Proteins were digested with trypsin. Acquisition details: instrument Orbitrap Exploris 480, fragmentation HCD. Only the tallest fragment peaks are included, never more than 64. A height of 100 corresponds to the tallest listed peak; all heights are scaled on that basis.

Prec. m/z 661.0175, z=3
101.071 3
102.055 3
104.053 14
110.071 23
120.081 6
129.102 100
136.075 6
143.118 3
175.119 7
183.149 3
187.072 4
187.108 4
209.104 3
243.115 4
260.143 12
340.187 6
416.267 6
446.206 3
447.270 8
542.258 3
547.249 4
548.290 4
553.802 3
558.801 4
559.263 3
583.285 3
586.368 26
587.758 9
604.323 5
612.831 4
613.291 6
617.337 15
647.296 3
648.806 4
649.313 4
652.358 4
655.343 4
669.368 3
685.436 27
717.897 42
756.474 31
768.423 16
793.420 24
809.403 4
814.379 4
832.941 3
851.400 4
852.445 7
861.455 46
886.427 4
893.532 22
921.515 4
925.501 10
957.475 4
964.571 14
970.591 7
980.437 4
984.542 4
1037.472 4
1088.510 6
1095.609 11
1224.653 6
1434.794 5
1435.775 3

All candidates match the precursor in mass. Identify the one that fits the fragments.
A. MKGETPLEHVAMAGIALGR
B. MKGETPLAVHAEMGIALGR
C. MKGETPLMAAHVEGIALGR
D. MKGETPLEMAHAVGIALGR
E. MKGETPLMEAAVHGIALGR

Candidate D. The number of matched b and y ions is 17 for A, 15 for B, 15 for C, 25 for D and 19 for E.

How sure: 99%
Annotated peaks: 102.055 -> imm(E), 104.053 -> imm(M), 110.071 -> imm(H), 175.119 -> y1, 187.072 -> int. GE, 209.104 -> int. AH, 243.115 -> b2-NH3, 260.143 -> b2, 340.187 -> int. PLE, 416.267 -> y4, 446.206 -> b4, 447.270 -> y9++, 547.249 -> b5, 586.368 -> y6, 604.323 -> y12-NH3++, 612.831 -> y12++, 613.291 -> b11++, 617.337 -> y18+++, 648.806 -> b12++, 649.313 -> b12++ isotope, 655.343 -> precursor-NH3+++, 669.368 -> y13++, 685.436 -> y7, 717.897 -> y14++, 756.474 -> y8, 768.423 -> y15++, 832.941 -> y16++, 852.445 -> y17-H2O++, 861.455 -> y17++, 886.427 -> b8, 893.532 -> y9, 925.501 -> y18++, 964.571 -> y10, 1088.510 -> b10, 1095.609 -> y11, 1224.653 -> y12, 1434.794 -> y14